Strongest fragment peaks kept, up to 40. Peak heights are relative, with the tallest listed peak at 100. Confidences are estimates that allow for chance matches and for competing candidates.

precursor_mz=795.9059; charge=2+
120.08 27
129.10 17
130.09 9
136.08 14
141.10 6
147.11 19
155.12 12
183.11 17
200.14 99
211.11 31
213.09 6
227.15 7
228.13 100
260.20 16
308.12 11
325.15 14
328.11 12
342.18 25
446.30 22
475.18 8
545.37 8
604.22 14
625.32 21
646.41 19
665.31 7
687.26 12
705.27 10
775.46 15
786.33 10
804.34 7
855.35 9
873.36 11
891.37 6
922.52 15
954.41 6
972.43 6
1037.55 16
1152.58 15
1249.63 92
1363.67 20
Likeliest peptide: NLNPDDFE(me)SVSVLK, probability 45%
Observed mass: 1589.797 Da
Peak annotations:
  147.11 y(1)
  260.20 y(2)
  446.30 y(4)
  545.37 y(5)
  775.46 y(7)
  922.52 y(8)
  1037.55 y(9)
  1152.58 y(10)
  1249.63 y(11)
  625.32 y(11)^2+
  1363.67 y(12)
  228.13 b(2)
  342.18 b(3)
  129.10 y(1)-H2O
  130.09 y(1)-NH3
  211.11 b(2)-NH3
  325.15 b(3)-NH3
  200.14 a(2)
  213.09 internal PD
  328.11 internal PDD
  475.18 internal PDDF
  705.27 internal PDDFE(me)S
  120.08 F immonium

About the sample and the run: enzyme=trypsin. Run on Q Exactive HF, fragmented with HCD.